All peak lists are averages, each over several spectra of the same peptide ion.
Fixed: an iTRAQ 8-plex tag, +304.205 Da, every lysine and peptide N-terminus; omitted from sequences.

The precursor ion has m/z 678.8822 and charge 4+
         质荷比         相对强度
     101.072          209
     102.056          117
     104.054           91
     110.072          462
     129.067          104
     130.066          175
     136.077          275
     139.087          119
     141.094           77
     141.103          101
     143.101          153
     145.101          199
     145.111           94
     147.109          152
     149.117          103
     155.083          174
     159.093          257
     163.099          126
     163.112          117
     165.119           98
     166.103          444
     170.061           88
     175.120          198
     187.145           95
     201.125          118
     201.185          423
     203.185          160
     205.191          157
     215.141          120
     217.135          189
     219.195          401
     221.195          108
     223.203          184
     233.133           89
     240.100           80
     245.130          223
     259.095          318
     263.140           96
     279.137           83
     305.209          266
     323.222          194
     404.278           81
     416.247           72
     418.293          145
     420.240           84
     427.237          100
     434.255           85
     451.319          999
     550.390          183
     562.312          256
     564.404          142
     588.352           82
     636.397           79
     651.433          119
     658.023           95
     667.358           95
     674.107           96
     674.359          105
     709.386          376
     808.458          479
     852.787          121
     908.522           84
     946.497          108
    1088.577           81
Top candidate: EGAFVPFVTLGDPGIEQSLK [99%]
Modifications: only the fixed ones | Formula: C111[13C]14H198N28[15N]2O36 | Monoisotopic mass: 2711.4995 Da | Matched intensity: 28% | Bonds covered: 9 of 19
Fragment annotation: y1 (451.319), y2 (564.404), y3 (651.433), y5 (908.522), y8^2+ (588.352), b1 (434.255), b3 (562.312), b4 (709.386), b5 (808.458), imm(Q) (101.072), imm(E) (102.056), cleaved tag (305.209)

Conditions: Taxon: Escherichia coli. Fragmentation was carried out by HCD.